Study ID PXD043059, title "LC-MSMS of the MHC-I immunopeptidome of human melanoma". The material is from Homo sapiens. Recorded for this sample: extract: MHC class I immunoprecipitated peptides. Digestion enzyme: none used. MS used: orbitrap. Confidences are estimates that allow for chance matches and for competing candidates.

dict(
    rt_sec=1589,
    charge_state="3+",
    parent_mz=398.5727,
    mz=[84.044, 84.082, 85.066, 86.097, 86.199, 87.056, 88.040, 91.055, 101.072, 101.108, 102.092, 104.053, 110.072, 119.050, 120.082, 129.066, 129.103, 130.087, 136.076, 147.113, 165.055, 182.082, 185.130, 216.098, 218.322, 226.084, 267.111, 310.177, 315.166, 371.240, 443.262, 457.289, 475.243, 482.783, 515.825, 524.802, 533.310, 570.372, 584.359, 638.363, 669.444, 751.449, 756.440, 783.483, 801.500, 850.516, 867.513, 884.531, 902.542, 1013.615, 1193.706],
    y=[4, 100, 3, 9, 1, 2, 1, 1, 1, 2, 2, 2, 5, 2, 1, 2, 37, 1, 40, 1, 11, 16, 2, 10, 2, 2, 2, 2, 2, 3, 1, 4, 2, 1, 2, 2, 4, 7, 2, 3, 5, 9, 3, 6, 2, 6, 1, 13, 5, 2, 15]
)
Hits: {"KTNVIRTAKY": "almost certain"}
Formula: C53H92N16O15 | Precursor mass error: +2.9 ppm | Bond coverage: 7 of 9 | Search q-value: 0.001 | Species: Homo sapiens | Precursor neutral mass: 1192.696 Da
Annotated peaks: 182.082 -> y1+; 310.177 -> y2+; 638.363 -> y5+; 751.449 -> y6+; 850.516 -> y7+; 482.783 -> y8++; 533.310 -> y9++; 443.262 -> b4+; 884.531 -> b8+; 867.513 -> b8-NH3+; 101.108 -> a1+; 1193.706 -> precursor+; 315.166 -> TNV internal; 371.240 -> IRT internal; 457.289 -> RTAK internal; 84.082 -> immonium K-NH3; 86.097 -> immonium L/I; 87.056 -> immonium N; 136.076 -> immonium Y